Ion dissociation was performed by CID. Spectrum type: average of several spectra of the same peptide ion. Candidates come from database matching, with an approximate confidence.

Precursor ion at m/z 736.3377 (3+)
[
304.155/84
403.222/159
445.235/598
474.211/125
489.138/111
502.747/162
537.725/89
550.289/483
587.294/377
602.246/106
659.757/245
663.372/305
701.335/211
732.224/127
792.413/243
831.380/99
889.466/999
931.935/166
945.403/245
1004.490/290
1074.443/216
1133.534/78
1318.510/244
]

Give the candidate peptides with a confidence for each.
KTDEINEDEEDPELFVER
How sure: 0.99

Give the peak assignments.
304.16 y2, 403.22 y3, 550.29 y4, 663.37 y5, 792.41 y6, 889.47 y7, 445.24 y7(2+), 1004.49 y8, 502.75 y8(2+), 1133.53 y9, 474.21 b4, 587.29 b5, 701.34 b6, 945.40 b8, 1074.44 b9, 537.73 b9(2+), 602.25 b10(2+), 1318.51 b11, 659.76 b11(2+), 489.14 internal-DEED

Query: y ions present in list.
y2, y3, y4, y5, y6, y7, y8 and y9.

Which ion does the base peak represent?
The ion y7 accounts for m/z 889.466: the last 7 residues (PELFVER), charge 1+.